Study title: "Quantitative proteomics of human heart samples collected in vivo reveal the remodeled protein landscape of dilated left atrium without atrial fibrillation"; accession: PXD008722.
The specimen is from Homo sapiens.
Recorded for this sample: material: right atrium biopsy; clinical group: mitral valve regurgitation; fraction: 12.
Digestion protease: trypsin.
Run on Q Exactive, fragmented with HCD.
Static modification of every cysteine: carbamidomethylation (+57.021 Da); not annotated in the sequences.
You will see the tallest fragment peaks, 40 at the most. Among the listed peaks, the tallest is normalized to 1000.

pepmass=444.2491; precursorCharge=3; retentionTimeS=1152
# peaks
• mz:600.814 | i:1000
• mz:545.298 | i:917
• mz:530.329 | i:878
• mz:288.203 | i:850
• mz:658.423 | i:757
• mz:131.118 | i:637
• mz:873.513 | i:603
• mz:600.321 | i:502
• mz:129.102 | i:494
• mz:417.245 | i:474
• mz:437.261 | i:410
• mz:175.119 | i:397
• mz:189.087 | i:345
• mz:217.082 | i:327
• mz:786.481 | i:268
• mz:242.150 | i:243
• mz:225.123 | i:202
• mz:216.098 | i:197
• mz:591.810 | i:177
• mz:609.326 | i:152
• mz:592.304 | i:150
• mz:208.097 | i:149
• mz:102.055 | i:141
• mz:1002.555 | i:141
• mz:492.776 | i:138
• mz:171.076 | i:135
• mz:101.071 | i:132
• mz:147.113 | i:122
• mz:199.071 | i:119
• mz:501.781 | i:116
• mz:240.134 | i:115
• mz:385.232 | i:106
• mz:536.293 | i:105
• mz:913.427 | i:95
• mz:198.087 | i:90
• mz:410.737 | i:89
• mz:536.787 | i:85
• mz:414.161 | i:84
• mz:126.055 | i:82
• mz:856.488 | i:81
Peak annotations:
  101.071 imm Q
  102.055 imm E
  175.119 y(1)
  189.087 internal-SE-CO
  198.087 internal-QS-H2O
  199.071 internal-SE-H2O
  216.098 internal-QS
  217.082 internal-SE
  225.123 b(2)-NH3
  242.150 b(2)
  288.203 y(2)
  385.232 y(6)-NH3++
  417.245 y(3)
  437.261 y(7)++
  492.776 y(8)-H2O++
  501.781 y(8)++
  530.329 y(4)
  536.293 y(9)-H2O++
  536.787 y(9)-NH3++
  545.298 y(9)++
  600.321 y(10)-H2O++
  600.814 y(10)-NH3++
  609.326 y(10)++
  658.423 y(5)
  786.481 y(6)
  856.488 y(7)-NH3
  873.513 y(7)
  1002.555 y(8)
ID: LQSESQKLEIR, probability 99%
Mods: none; Molecular formula: C56H99N17O20; Calculated mass: 1329.7252 Da; Precursor error: +0.2 ppm; Bonds covered: 10 of 10; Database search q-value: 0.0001; Protein match: Conserved oligomeric Golgi complex subunit 6 (COG6, Q9Y2V7); Neutral mass: 1329.725 Da; Residues the ladder does not order: none